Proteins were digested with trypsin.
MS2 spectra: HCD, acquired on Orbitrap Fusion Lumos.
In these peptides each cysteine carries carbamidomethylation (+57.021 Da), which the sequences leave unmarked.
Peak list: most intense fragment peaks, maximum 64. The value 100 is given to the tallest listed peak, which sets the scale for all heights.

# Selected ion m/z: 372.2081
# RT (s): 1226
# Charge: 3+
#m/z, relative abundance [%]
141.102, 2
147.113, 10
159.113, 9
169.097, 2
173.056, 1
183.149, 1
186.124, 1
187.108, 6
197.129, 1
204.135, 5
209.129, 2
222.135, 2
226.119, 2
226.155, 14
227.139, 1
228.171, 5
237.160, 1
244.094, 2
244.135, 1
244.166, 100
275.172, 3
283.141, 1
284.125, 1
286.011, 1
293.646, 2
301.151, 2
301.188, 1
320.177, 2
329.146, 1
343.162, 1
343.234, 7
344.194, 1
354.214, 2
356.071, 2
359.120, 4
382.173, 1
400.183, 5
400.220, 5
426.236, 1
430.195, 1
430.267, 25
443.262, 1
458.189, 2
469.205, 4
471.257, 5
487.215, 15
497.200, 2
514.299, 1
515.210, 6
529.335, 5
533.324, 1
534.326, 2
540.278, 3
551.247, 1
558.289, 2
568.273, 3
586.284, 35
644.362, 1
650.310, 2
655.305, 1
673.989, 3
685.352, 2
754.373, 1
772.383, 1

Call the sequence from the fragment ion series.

The 3+ precursor at m/z 372.2081 corresponds to a neutral mass of 1113.602 Da.

y ions: C-terminus first, starting mass water plus a proton (19.018):
y1 147.113: +128.095 = K
y2 244.166: +97.053 = P
y3 343.234: +99.068 = V
y4 430.267: +87.033 = S
y5 529.335: +99.068 = V
y6 644.362: +115.027 = D
From the end of the y ladder to the whole peptide (MH+): 470.25 = a gap (residues unknown)

Take a proton (1.007) as the start and read the b series from the N-terminus:
b2 228.171: +227.164 = a gap consistent with K + V
b4 400.220: +172.049 = a gap consistent with D + G
b5 471.257: +71.037 = A
b6 586.284: +115.027 = D
b7 685.352: +99.068 = V
b8 772.383: +87.031 = S
Spacing between the final b ion and MH+ minus water: 324.22 = a gap (residues unknown)

From these steps alone: [227.164][172.049]ADVSVPK.

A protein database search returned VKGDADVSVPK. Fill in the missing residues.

227.164 Da is VK, whose residues add up to 227.163.
172.049 Da is GD, whose residues add up to 172.048.
Total: 1113.603 Da calculated, 1113.602 Da from the precursor.

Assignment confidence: 0.99
Fragment annotation: y1 147.113 | int(VS-CO) 159.113 | int(VS-H2O) 169.097 | int(GD) 173.056 | int(KG) 186.124 | int(VS) 187.108 | int(VP) 197.129 | y2-H2O 226.155 | y2-NH3 227.139 | b2 228.171 | int(GDA) 244.094 | y2 244.166 | b6^2 293.646 | int(KGD) 301.151 | y3 343.234 | int(GDAD) 359.120 | b4 400.220 | y4 430.267 | a5 443.262 | b5 471.257 | y5 529.335 | a6 558.289 | b6-H2O 568.273 | b6 586.284 | y6 644.362 | b7 685.352 | b8-H2O 754.373 | b8 772.383